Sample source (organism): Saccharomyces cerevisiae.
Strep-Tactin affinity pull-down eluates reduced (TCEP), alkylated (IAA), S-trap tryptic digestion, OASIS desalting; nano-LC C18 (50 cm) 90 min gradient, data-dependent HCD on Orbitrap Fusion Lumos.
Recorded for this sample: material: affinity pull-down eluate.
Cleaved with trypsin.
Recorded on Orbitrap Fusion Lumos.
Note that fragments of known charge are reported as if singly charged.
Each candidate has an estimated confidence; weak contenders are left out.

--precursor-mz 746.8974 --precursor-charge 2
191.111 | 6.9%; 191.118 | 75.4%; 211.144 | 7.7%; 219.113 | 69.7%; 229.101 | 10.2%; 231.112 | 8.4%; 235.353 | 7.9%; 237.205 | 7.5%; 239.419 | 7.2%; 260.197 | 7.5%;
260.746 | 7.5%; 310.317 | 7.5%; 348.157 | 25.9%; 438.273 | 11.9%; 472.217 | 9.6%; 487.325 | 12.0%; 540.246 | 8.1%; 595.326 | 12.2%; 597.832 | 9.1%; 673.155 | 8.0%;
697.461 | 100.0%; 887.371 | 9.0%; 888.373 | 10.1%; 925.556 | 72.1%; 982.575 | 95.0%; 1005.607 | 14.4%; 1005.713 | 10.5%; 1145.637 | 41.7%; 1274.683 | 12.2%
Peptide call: AFEYGPMPLVQIK - 99%
Molecular formula: C71H109N15O18S
Share of listed intensity explained: 79%
Cleavages seen: 7 of 12
Taxon: Saccharomyces cerevisiae
Residues the ladder does not order: A1-F2, P6-M7, P8-L9, V10-Q11, I12-K13
Peak labels: 191.118 is a2 | 211.144 is int(PL) | 219.113 is b2 | 229.101 is int(PM) | 260.197 is y2 | 348.157 is b3 | 438.273 is int(PLVQ) | 487.325 is y4 | 697.461 is y6 | 925.556 is y8 | 982.575 is y9 | 1145.637 is y10 | 1274.683 is y11